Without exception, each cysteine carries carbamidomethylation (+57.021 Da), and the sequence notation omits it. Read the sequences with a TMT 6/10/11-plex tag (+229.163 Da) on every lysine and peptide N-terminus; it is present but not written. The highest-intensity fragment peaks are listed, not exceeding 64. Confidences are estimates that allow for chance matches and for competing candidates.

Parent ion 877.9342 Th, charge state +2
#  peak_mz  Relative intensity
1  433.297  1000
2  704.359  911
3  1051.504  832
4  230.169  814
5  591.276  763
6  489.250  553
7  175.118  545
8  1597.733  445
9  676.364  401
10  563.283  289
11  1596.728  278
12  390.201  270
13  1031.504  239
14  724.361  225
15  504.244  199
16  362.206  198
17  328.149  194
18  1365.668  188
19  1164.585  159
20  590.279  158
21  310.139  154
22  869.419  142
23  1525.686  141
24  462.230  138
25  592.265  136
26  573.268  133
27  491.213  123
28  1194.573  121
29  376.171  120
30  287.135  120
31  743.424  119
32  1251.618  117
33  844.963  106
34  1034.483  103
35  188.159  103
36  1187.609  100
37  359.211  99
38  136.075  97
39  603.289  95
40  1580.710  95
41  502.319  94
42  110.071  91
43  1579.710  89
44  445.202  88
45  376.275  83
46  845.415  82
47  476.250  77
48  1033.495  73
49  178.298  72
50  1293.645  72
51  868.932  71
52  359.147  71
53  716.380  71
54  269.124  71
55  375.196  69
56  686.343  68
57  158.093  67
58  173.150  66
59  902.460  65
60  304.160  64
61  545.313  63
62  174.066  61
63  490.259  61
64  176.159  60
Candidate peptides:
* CNSIPTEYVSAER, 99%
Mods: only the fixed ones; Theoretical neutral mass: 1753.8508 Da; Mass error: +1.7 ppm; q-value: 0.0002; Protein match: Plexin-A3 (Plxna3, P70208); Residues: 882-894; Protein's organism: Mus musculus; Observed mass: 1753.854 Da; Residues whose order the peaks leave open: P5-T6
Interpreted peaks:
- b4, 704.36
- y9, 1051.50
- cleaved tag, 230.17
- b3, 591.28
- y1, 175.12
- a4, 676.36
- a3, 563.28
- b1, 390.20
- b7, 1031.50
- y6, 724.36
- b2, 504.24
- a1, 362.21
- int. PTE, 328.15
- y12, 1365.67
- y10, 1164.59
- int. PTEYV, 590.28
- int. PTE-H2O, 310.14
- precursor-NH3++, 869.42
- y4, 462.23
- b3-H2O, 573.27
- int. PTEY, 491.21
- b8, 1194.57
- y2-NH3, 287.14
- y11, 1251.62
- y9-NH3, 1034.48
- Y immonium, 136.08
- y4-NH3, 445.20
- a2, 476.25
- y9-H2O, 1033.50
- b9, 1293.65
- precursor-H2O++, 868.93
- y3, 375.20
- b4-H2O, 686.34
- y1-NH3, 158.09
- b6, 902.46
- y2, 304.16

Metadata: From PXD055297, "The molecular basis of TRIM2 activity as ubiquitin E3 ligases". Organisms in this study: Homo sapiens and Mus musculus. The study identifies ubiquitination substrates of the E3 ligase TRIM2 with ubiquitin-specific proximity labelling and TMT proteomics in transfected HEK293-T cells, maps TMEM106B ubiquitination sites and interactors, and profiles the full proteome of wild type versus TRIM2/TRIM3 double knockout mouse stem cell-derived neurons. Proteins were subjected to digestion with trypsin. The data were collected using HCD fragmentation.